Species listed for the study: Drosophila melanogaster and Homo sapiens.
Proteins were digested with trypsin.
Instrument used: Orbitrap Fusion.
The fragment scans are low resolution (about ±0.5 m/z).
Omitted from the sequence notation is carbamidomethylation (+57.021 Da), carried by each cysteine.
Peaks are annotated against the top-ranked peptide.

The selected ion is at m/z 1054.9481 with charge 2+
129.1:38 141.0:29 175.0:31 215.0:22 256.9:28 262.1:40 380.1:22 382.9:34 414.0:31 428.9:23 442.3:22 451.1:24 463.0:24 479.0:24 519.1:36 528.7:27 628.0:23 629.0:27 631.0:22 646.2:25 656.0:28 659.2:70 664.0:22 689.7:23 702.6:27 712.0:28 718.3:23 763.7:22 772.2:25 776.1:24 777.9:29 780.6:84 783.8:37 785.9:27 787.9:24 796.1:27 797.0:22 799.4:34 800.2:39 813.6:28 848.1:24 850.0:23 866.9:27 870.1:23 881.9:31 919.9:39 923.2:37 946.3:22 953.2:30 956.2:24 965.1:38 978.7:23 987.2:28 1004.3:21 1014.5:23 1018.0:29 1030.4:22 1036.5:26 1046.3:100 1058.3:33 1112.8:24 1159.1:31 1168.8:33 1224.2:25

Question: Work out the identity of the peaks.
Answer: 175.0 (y1 +R) | 262.1 (y2 +S) | 664.0 (y6) | 850.0 (y8 +GE) | 965.1 (y9 +D) | 712.0 (y14^2+) | 780.6 (y15^2+ +H) | 800.2 (b6) | 772.2 (a6) | 646.2 (y6-H2O or y13-H2O^2+) | 659.2 (a5 or b12^2+)

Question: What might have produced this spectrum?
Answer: LCFEHLADGTDGESGEESR
P(correct): 90%